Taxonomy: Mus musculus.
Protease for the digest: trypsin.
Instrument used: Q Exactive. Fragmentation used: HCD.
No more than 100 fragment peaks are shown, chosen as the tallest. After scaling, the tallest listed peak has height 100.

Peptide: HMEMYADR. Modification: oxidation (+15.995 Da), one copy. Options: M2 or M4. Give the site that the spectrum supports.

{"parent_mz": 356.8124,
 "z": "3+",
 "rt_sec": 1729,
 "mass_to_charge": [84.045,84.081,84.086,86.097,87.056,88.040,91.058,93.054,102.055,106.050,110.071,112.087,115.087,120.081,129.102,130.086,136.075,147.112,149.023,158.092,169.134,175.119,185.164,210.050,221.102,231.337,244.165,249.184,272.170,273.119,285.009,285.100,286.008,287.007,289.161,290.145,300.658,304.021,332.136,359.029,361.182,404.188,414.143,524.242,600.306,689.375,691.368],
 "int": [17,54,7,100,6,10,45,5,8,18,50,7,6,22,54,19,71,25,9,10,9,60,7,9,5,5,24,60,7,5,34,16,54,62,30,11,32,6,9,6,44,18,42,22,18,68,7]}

The modified site is M2, giving HM[Oxidation]EMYADR. b2 at 285.100 and b3 at 414.143 can be explained by M2 but not by M4.

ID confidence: 99%
Peak assignments:
84.045: immonium E-H2O
88.040: immonium D
102.055: immonium E
110.071: immonium H
112.087: immonium R-NH3
136.075: immonium Y
158.092: y1-NH3
175.119: y1
221.102: b2-CH4SO
273.119: y2-NH3
285.100: b2
290.145: y2
361.182: y3
414.143: b3
524.242: y4